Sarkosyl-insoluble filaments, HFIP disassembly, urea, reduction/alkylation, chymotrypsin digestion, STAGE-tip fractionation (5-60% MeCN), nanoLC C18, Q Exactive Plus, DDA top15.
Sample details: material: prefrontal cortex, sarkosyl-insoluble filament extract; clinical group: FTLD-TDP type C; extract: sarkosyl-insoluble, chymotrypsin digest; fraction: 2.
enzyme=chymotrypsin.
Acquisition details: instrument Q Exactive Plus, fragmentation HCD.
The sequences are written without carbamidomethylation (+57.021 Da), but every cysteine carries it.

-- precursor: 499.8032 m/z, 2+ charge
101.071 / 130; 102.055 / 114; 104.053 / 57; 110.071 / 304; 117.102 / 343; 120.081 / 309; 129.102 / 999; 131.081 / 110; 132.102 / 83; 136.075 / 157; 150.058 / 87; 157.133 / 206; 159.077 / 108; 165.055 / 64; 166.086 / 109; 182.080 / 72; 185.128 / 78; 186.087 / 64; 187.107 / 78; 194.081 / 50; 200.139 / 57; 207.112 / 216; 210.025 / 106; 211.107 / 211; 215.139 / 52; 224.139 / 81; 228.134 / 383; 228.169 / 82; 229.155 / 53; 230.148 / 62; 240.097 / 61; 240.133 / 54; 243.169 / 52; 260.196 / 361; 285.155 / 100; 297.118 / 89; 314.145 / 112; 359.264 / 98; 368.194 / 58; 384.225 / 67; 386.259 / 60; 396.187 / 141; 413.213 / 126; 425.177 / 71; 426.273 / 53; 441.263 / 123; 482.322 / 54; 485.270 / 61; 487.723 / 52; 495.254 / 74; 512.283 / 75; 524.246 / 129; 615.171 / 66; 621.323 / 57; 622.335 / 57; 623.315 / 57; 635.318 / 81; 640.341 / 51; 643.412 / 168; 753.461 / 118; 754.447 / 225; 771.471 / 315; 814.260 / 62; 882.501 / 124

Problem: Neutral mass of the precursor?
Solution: 997.592 Da, calculated as (m/z − 1.00728) × 2.

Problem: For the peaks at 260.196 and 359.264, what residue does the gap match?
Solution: The gap equals 99.068 and corresponds to valine (V), which has a residue mass of 99.068.

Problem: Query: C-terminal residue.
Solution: Residue: leucine or isoleucine (L/I).

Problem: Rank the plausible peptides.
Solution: VQQGQVVKL, probability 99%

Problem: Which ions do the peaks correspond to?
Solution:
m/z 228.134: b2
m/z 260.196: y2
m/z 771.471: y7
m/z 754.447: y7-17
m/z 211.107: b2-17
m/z 643.412: y6
m/z 396.187: b4-17
m/z 101.071: imm(Q)
m/z 524.246: b5-17
m/z 413.213: b4
m/z 882.501: y8-17
m/z 314.145: internal QQG
m/z 285.155: internal GQV
m/z 359.264: y3
m/z 132.102: y1
m/z 384.225: internal GQVV
m/z 622.335: b6-18
m/z 200.139: a2
m/z 623.315: b6-17
m/z 243.169: y2-17
m/z 640.341: b6